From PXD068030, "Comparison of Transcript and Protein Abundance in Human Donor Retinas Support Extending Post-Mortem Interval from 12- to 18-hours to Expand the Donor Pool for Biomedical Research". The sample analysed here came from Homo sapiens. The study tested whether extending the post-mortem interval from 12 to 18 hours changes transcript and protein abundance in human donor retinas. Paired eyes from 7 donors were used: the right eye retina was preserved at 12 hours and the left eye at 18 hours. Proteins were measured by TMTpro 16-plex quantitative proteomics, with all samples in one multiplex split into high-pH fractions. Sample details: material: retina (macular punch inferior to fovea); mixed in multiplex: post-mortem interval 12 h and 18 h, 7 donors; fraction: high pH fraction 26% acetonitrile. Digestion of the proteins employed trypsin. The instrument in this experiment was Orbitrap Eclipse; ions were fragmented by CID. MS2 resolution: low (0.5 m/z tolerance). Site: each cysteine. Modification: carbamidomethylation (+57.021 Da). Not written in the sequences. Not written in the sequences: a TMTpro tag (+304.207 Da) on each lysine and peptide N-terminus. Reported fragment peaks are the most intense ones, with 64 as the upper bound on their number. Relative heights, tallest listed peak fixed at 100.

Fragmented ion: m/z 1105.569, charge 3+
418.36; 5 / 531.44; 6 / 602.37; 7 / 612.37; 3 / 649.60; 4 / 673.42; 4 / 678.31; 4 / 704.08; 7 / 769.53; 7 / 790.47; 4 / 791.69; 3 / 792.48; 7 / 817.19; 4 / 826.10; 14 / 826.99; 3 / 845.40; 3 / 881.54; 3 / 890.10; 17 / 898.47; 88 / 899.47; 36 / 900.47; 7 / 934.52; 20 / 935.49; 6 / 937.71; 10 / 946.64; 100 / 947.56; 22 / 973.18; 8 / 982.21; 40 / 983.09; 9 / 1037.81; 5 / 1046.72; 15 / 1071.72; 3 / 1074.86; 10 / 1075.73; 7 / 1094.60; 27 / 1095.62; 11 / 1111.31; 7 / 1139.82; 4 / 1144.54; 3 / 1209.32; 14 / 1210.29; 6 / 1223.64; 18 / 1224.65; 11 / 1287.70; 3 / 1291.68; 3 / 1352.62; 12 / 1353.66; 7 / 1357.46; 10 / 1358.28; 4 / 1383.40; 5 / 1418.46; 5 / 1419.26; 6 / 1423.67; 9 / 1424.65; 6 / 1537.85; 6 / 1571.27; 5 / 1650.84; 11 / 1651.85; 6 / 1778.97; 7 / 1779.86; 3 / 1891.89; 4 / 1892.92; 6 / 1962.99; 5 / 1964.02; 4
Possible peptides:
  LLGSDGSPLM[Oxidation]DMLQLAEEPVPQAGQELR 95%
Monoisotopic mass: 3313.6859 Da | Bonds covered: 16 of 27 | Measured neutral mass: 3313.685 Da | Stretches of unproven order: G3-D5, G6-S7, P8-L9, D11-M12, P19-V20, P21-Q22, G24-R28
Labelled peaks: b_1 (418.36); b_2 (531.44); y_5 (602.37); y_11++ (612.37); y_6 (673.42); b_5 (790.47); b_13++ (826.10); b_14++ (890.10); y_8 (898.47); y_8 isotope (899.47); b_7 (934.52); b_7 isotope (935.49); b_15-H2O++ (937.71); b_15++ (946.64); b_16-H2O++ (973.18); b_16++ (982.21); b_17++ (1046.72); y_10 (1094.60); y_10 isotope (1095.62); b_9 (1144.54); b_20++ (1209.32); y_11 (1223.64); y_11 isotope (1224.65); b_10 (1291.68); y_12 (1352.62); y_12 isotope (1353.66); b_23++ (1357.46); y_13 (1423.67); y_13 isotope (1424.65); b_12 (1537.85); b_13 (1650.84); b_13 isotope (1651.85); b_14 (1778.97); b_14 isotope (1779.86); b_15 (1891.89); b_15 isotope (1892.92); b_16 (1962.99); b_16 isotope (1964.02)